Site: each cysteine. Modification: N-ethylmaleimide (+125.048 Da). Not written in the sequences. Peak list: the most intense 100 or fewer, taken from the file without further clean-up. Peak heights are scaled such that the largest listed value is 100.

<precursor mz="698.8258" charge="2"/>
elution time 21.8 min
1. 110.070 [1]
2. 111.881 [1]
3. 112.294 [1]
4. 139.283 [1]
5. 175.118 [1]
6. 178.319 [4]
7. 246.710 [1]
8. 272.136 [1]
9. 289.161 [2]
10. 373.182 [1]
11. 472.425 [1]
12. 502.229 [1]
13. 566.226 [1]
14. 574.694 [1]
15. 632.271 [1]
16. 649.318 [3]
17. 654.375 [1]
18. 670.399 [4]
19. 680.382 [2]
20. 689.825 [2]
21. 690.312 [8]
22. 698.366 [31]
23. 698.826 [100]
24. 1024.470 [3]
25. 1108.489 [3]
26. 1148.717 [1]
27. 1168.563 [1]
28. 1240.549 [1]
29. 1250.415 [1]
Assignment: RTDEYGGSLENR, likely; else RTDEYGGSIENR, unlikely
Precursor neutral mass: 1395.637 Da
Peak annotations (top candidate):
  175.118 y(1)+
  272.136 y(2)-NH3+
  289.161 y(2)+
  373.182 b(3)+
  502.229 b(4)+
  689.825 precursor-H2O++
  690.312 precursor-NH3++
  698.826 precursor++
  1024.470 y(9)+
  1108.489 b(10)+
  1240.549 y(11)+

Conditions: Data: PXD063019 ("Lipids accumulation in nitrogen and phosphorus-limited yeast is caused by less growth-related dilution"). Organisms in this study: Yarrowia lipolytica and Rhodotorula toruloides. Sample conditions: strain: IFO0880; material: cells; method: label-free data-dependent acquisition, Orbitrap Fusion Lumos. The protein sample was treated with trypsin for digestion. The method of fragmentation was HCD.